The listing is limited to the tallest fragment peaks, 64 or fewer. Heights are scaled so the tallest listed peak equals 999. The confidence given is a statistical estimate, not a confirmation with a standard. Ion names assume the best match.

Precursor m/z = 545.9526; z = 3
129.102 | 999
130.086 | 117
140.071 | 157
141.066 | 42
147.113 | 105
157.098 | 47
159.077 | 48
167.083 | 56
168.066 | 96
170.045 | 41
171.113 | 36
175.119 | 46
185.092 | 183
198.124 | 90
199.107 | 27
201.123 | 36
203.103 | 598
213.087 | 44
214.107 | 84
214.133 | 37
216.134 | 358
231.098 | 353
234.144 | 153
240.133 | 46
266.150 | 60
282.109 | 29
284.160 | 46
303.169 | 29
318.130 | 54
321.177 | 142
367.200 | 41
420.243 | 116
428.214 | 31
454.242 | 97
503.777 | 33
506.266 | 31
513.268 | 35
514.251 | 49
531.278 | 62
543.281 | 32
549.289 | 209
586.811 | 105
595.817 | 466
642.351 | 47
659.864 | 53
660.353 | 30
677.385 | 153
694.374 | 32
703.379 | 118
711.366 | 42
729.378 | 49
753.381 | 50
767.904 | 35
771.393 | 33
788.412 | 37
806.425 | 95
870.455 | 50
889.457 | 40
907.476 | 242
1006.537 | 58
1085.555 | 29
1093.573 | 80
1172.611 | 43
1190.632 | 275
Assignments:
y1: 147.113
y2: 234.144
y3: 321.177
y4: 420.243
y5: 549.289
y6: 677.385
y7: 806.425
y8: 907.476
y8 2+: 454.242
y9: 1006.537
y9 2+: 503.777
y10: 1093.573
y11: 1190.632
y11 2+: 595.817
y12 2+: 659.864
y13 2+: 703.379
y14 2+: 767.904
b2: 231.098
b3: 318.130
b5: 543.281
b7: 729.378
y1-H2O: 129.102
y1-NH3: 130.086
y2-H2O: 216.134
y3-H2O: 303.169
y5-H2O: 531.278
y6-NH3: 660.353
y7-H2O: 788.412
y8-H2O: 889.457
y11-H2O: 1172.611
y11-H2O 2+: 586.811
y13-H2O 2+: 694.374
b2-H2O: 213.087
b4-H2O: 428.214
b7-H2O: 711.366
a2: 203.103
internal PS-CO: 157.098
internal PS-H2O: 167.083
internal PS: 185.092
internal VT: 201.123
internal PSV-H2O: 266.150
internal PSV: 284.160
internal PSVTE: 514.251
internal PSVTEK: 642.351
Rank 1: TESKPSVTEKEVSSK
Estimated confidence: very high
Precursor mass error: -0.2 ppm; Share of listed intensity explained: 85%; Cleavages seen: 14 of 14; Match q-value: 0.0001

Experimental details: Organisms in this study: Bos taurus and Mus musculus. Recorded for this sample: material: retina serial section; section number: 6. Digestion protease: trypsin. The mass spectrometer used was Q Exactive HF, with HCD as the fragmentation method.